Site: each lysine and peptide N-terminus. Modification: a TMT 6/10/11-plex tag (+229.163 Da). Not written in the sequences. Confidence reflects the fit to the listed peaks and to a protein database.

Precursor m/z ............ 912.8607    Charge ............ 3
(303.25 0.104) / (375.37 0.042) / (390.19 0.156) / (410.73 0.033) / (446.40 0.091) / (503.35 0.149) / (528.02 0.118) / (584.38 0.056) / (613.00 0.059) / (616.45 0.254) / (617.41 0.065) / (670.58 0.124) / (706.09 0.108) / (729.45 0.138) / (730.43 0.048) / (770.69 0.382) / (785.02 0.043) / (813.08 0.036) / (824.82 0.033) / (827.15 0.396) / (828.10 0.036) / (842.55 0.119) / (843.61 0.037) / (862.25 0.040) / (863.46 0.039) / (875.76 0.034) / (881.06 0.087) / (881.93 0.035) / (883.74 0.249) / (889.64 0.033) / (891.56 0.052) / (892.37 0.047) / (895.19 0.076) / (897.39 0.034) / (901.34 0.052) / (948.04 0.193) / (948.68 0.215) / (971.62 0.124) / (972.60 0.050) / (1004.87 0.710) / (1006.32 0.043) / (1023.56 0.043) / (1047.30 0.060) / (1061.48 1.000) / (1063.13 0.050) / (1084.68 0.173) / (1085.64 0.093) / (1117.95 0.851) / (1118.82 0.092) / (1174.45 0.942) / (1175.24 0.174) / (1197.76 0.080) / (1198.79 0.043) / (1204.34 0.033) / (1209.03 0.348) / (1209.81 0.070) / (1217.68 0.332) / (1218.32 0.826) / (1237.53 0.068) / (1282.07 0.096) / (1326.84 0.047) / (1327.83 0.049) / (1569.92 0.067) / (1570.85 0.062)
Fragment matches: y4 (390.19), y5 +L (503.35), y6 +I (616.45), y7 +L (729.45), y8 +L (842.55), y9 +E (971.62), y10 +I (1084.68), y11 +I (1197.76), y12 +E (1326.84), y15 +GDA (1569.92), b5 2+ (375.37), b6 2+ +A (410.73), b7 +A (891.56), b7 2+ (446.40), b8 2+ +Y (528.02), b9 2+ +L (584.38), b10 2+ +G (613.00), b11 2+ +D (670.58), b12 2+ +A (706.09), b14 2+ +EI (827.15), b15 2+ +I (883.74), b16 2+ +E (948.04), b17 2+ +L (1004.87), b18 2+ +L (1061.48), b19 2+ +I (1117.95), b20 2+ +L (1174.45), b21 2+ +S (1217.68), b23 2+ +GA (1282.07), b21-H2O 2+ (1209.03), y3 or a1 (303.25), b13 2+ or y22 3+ (770.69), y6 13C (617.41), y7 13C (730.43), y8 13C (843.61), y9 13C (972.60), y10 13C (1085.64), y11 13C (1198.79), y12 13C (1327.83), y15 13C (1570.85)
Proposed peptide: TPLHAAAYLGDAEIIELLILSGAR 0.99
PTMs: only the fixed ones
Molecular formula: C122[13C]4H207N30[15N]O36
Precursor mass error: +6.5 ppm
Share of listed intensity explained: 78%
Backbone bonds with an ion: 18 of 23
Protein's organism: Homo sapiens
Precursor neutral mass: 2735.560 Da
Residues the ladder does not order: T1-A5, G22-A23

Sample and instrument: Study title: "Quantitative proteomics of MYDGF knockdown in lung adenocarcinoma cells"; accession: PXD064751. Sample origin: Homo sapiens. For digestion, trypsin was used. Precursors were fragmented using CID; instrument: Orbitrap Fusion Lumos. Fragment masses are of low resolution, good to about 0.5 m/z.